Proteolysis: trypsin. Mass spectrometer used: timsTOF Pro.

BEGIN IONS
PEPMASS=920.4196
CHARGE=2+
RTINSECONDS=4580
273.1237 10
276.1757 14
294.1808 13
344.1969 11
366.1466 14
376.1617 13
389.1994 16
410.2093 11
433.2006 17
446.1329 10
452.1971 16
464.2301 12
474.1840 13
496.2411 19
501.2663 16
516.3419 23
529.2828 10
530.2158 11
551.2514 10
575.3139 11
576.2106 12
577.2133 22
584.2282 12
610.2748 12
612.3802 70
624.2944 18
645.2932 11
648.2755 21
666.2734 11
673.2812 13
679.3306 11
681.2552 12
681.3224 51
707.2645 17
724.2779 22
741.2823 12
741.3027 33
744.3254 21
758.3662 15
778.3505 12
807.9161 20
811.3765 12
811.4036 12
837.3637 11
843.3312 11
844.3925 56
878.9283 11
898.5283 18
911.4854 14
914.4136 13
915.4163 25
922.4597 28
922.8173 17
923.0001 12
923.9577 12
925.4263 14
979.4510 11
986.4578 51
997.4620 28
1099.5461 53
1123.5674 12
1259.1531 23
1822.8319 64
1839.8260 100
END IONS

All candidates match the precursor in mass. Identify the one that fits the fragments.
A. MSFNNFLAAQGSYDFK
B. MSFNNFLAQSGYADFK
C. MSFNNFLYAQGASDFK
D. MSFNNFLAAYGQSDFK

(D)

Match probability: 99%
Peaks accounted for: 294.1808: y2; 366.1466: b3; 376.1617: int(FNN); 496.2411: y4; 577.2133: b5-17; 624.2944: y5; 681.3224: y6; 724.2779: b6-17; 741.3027: b6; 811.3765: y14^2+; 837.3637: b7-17; 844.3925: y7; 915.4163: y8; 925.4263: b8; 979.4510: b9-17; 986.4578: y9; 1099.5461: y10; 1839.8260: precursor